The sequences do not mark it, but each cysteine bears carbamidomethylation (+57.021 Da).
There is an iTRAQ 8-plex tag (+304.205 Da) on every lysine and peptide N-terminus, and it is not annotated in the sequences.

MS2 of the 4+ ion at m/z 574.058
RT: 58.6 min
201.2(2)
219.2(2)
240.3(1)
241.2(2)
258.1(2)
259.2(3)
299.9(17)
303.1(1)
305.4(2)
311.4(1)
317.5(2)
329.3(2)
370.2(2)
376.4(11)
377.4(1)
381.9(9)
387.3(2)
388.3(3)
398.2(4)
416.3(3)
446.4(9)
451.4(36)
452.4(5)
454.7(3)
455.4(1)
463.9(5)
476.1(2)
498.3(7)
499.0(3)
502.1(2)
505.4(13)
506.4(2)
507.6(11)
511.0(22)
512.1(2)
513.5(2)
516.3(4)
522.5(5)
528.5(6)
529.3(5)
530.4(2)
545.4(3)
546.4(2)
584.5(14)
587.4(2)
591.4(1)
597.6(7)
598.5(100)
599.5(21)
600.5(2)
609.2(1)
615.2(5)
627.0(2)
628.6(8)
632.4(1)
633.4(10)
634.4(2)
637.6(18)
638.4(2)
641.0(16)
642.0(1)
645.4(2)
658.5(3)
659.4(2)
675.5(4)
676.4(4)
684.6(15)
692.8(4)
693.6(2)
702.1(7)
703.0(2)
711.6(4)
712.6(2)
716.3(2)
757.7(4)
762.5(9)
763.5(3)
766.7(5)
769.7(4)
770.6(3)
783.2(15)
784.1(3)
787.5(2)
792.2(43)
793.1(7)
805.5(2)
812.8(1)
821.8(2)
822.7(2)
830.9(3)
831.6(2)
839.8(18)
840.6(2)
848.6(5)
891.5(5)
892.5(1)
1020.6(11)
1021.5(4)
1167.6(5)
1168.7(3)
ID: AEQEEEFISNTLFK [99%]
PTMs: only the fixed ones
Molecular formula: C89[13C]14H161N23[15N]2O33
Calculated monoisotopic mass: 2292.2099 Da
Source protein: Coiled-coil domain containing 6 (Ccdc6, D4AEK9)
Stretches of unproven order: N10-T11
Peak identities: y2^2 (299.9); b1 (376.4); b1 isotope (377.4); b4^2 (381.9); b5^2 (446.4); y1 (451.4); y1 isotope (452.4); b2 (505.4); b2 isotope (506.4); y6^2 (507.6); b6^2 (511.0); b7^2 (584.5); y2 (598.5); y2 isotope (599.5); y8-H2O^2 (628.6); b3 (633.4); b3 isotope (634.4); y8^2 (637.6); b8^2 (641.0); b9^2 (684.6); y9^2 (702.1); y3 (711.6); y3 isotope (712.6); b4 (762.5); b4 isotope (763.5); y10^2 (766.7); b11-H2O^2 (783.2); b11^2 (792.2); b12-H2O^2 (839.8); b12^2 (848.6); b5 (891.5); b5 isotope (892.5); b6 (1020.6); b6 isotope (1021.5); b7 (1167.6); b7 isotope (1168.7)

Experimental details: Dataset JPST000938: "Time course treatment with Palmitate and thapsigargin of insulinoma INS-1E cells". Species of origin: Rattus rattus. Proteins digested, iTRAQ 8-plex labelled, pooled, fractionated by liquid chromatography (fractions each run separately), analysed by LC-MS/MS on LTQ Orbitrap Velos. Recorded for this sample: material: INS-1E insulinoma cells; strain: INS-1E. Protein cleavage by trypsin. Peptides were fragmented with CID and the spectra were recorded on LTQ Orbitrap Velos. Expect fragment mass errors of up to 0.5 m/z.